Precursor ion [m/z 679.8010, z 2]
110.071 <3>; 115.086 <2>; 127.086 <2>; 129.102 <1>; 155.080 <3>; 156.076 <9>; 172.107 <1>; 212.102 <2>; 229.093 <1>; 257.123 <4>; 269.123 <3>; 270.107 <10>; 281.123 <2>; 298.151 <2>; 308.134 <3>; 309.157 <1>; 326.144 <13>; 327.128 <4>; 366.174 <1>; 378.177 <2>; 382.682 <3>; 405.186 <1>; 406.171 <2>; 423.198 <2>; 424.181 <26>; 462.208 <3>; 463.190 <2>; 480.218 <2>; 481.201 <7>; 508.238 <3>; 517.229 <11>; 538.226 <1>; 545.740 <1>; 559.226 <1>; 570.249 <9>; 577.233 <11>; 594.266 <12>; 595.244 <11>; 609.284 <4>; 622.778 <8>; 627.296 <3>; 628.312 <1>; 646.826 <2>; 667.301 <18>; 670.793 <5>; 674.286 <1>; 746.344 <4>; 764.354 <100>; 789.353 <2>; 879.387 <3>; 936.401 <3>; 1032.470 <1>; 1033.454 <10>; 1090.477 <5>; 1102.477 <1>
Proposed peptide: GGGPGPGDPPPSETH
P(correct): 0.99
Next best: none found
Formula: C57H83N17O22 | Backbone bonds with an ion: 11 of 14 | Protein match: Ras-related protein R-Ras (RRAS, P10301) | Neutral mass: 1357.587 Da | Residues whose order the peaks leave open: P11-E13
Peak annotations:
110.071	Imm-H
127.086	internal GP-CO
155.080	internal GP
156.076	y1
212.102	internal GGP
257.123	y2
269.123	b4
270.107	internal PGD
298.151	a5
308.134	b5-H2O
309.157	internal GPGP
326.144	b5
327.128	internal GPGD
382.682	y7++
405.186	b6-H2O
423.198	b6
424.181	internal PGPGD
462.208	b7-H2O
480.218	b7
508.238	internal PPPSE
517.229	y10++
545.740	y11++
570.249	y5
577.233	b8-H2O
594.266	y12++
595.244	b8
609.284	internal PPPSET
622.778	y13++
667.301	y6
670.793	prec-H2O++
674.286	b9-H2O
746.344	y7-H2O
764.354	y7
789.353	b10
879.387	y8
936.401	y9
1033.454	y10
1090.477	y11
1102.477	b13

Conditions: The origin of the sample is Homo sapiens. The peptide ions were fragmented by HCD.